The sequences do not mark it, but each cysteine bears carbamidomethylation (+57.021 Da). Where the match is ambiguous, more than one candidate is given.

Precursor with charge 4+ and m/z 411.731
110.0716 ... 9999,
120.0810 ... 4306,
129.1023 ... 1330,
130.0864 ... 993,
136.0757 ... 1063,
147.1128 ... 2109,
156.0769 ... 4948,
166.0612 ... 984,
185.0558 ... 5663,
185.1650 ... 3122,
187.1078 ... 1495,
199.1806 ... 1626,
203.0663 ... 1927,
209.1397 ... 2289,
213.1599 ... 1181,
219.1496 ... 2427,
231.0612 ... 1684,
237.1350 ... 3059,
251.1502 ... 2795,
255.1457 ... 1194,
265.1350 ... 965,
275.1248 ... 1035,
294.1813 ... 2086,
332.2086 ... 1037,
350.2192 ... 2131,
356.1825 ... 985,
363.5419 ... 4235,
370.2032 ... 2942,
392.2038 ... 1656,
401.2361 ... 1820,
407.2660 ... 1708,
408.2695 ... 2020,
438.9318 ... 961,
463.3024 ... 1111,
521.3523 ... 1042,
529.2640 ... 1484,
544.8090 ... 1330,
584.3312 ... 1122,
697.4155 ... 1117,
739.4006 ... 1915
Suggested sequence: DDVILHVLPLHHVH
Confidence: secure, 99%
Matched intensity: 61%
Backbone bonds with an ion: 9 of 13
From protein: Malonate--CoA ligase ACSF3, mitochondrial (ACSF3, Q4G176)
Taxon: Homo sapiens
Order taken from the database: H6-L8, P9-L10
Annotated peaks: y1 +H 156.0769, y2 +V 255.1457, y3 +H 392.2038, y4 +H 529.2640, y4^2 265.1350, y6 +PL 739.4006, y6^2 370.2032, y9^2 +HVL 544.8090, y9^3 363.5419, y10^3 +L 401.2361, y11^3 +I 438.9318, b2 +DD 231.0612, y2-18 237.1350, a2 203.0663, int. VI-28 185.1650, int. VI 213.1599, int. LH 251.1502, int. HH 275.1248, int. LHV 350.2192, int. VILH 463.3024, int. PLHHV 584.3312, immonium H 110.0716

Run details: Sample species: Homo sapiens. Conditions of this sample: material: formalin-fixed paraffin-embedded tumor tissue; clinical group: diffuse large B-cell lymphoma; mixed: patient tumor and super-SILAC cell line standard; extract: tryptic peptides, strong anion exchange fractionation. The fragmentation method was HCD.